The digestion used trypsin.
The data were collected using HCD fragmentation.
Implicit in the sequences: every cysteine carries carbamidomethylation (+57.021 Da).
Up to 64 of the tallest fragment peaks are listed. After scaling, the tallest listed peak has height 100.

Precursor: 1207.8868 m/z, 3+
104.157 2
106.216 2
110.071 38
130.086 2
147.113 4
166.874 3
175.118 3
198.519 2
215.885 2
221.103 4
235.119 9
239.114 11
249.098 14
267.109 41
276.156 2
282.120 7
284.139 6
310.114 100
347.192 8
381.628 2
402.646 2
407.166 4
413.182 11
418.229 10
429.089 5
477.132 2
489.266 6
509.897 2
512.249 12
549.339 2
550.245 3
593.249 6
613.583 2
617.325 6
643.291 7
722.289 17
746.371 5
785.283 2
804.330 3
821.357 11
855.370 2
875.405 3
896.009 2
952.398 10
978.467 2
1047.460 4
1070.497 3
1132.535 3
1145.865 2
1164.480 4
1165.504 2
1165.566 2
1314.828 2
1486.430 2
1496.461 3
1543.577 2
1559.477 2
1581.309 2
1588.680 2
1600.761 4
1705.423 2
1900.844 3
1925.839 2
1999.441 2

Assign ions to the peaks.
147.113 y1+, 276.156 y2+, 347.192 y3+, 418.229 y4+, 489.266 y5+, 617.325 y6+, 746.371 y7+, 875.405 y8+, 1600.761 y14+, 310.114 b2+, 407.166 b3+, 593.249 b4+, 722.289 b5+, 821.357 b6+, 952.398 b7+, 1164.480 b9+, 130.086 y1-NH3+, 282.120 a2+, 235.119 int(HP), 284.139 int(PW), 413.182 int(PWE), 512.249 int(PWEV), 643.291 int(PWEVM), 110.071 imm. H

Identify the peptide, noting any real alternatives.
[Carbamyl]-EHPWEVMPDLYFYRDPEEIEKEEQAAAEK - firm

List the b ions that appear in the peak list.
b2, b3, b4, b5, b6, b7 and b9.